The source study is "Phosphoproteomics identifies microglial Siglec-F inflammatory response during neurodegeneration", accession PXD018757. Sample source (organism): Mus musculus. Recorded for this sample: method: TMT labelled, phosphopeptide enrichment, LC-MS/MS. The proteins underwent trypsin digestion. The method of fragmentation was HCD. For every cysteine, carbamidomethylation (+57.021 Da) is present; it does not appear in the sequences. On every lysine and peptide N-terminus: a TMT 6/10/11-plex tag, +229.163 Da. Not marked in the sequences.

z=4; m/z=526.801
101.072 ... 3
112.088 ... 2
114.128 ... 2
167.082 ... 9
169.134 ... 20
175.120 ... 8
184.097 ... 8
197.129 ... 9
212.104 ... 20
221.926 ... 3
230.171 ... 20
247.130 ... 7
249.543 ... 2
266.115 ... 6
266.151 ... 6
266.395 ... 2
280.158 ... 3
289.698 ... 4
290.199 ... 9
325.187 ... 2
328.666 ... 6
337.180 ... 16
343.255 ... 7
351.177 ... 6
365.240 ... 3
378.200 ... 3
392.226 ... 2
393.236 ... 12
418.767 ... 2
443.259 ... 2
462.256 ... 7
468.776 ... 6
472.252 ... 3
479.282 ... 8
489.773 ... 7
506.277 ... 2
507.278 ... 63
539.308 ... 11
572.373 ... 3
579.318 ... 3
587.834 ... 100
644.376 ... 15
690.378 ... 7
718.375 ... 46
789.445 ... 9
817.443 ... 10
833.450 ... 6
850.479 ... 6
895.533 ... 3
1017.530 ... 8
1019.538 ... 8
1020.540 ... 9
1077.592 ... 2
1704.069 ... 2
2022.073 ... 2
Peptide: YNPNVLPVQCTGKR [almost certain, 99%]
Modified residues: only the fixed ones; Molecular formula: C87[13C]8H156N24[15N]2O25S; Theoretical neutral mass: 2103.1665 Da; Intensity explained: 72%; Bonds covered: 9 of 13
Assignments:
y1 +R	175.12
y5	850.48
y6++ +Q	489.77
y7++ +V	539.31
y8++ +P	587.83
y8+++	392.23
y9++ +L	644.38
b1 +Y	393.24
b2 +N	507.28
b4 +PN	718.38
b5 +V	817.44
y3-NH3	572.37
y5-NH3	833.45
y8-NH3++	579.32
a1	365.24
a2	479.28
a4	690.38
a5	789.45
int PV-CO	169.13
int PV	197.13
int NP	212.10
int PVQ	325.19
Imm-Q	101.07
Imm-R-NH3	112.09
whole tag	230.17